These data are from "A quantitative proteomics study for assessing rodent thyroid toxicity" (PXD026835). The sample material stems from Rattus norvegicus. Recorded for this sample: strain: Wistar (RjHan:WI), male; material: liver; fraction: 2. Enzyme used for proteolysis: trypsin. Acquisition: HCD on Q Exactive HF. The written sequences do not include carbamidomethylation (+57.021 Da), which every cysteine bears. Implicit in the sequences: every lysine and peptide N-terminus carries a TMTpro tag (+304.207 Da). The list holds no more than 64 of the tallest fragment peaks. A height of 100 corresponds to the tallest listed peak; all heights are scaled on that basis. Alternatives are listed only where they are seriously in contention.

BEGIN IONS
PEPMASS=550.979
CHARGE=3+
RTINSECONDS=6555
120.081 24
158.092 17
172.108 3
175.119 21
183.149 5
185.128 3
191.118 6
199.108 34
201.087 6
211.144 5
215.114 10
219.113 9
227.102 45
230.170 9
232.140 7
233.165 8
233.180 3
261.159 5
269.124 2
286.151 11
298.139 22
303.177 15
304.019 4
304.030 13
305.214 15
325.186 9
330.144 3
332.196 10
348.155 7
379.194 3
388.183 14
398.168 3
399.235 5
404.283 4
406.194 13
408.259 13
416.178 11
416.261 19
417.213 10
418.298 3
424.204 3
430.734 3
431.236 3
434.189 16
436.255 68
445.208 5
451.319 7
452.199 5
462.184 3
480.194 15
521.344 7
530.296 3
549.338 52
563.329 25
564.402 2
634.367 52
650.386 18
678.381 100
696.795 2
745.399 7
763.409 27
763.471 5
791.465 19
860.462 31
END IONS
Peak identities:
* 678.381 = b3
* 436.255 = b1
* 549.338 = b2
* 634.367 = y6
* 227.102 = int PE
* 199.108 = int PE-CO
* 860.462 = y8
* 763.409 = y7
* 563.329 = y5
* 120.081 = immonium F
* 298.139 = int PEA
* 175.119 = y1
* 416.261 = y4
* 791.465 = b4
* 650.386 = a3
* 158.092 = y1-NH3
* 303.177 = y3
* 305.214 = tag ion
* 408.259 = a1
* 286.151 = y3-NH3
* 215.114 = y2-NH3
* 332.196 = int AFL
* 219.113 = int AF
* 325.186 = y9+++
* 233.165 = int FL-CO
* 348.155 = int EAF
* 232.140 = y2
* 745.399 = y7-H2O
* 521.344 = a2
* 201.087 = int EA
* 191.118 = int AF-CO
* 261.159 = int FL
* 763.471 = a4
* 211.144 = int LP
* 445.208 = int PEAF
* 183.149 = int LP-CO
* 399.235 = y4-NH3
* 185.128 = int LA
* 330.144 = int EAF-H2O
* 430.734 = y8++
Candidate peptides:
1) MLELPEAFLAGR 99%
Mods: only the fixed ones
Matched intensity: 83%
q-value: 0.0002
Stretches of unproven order: none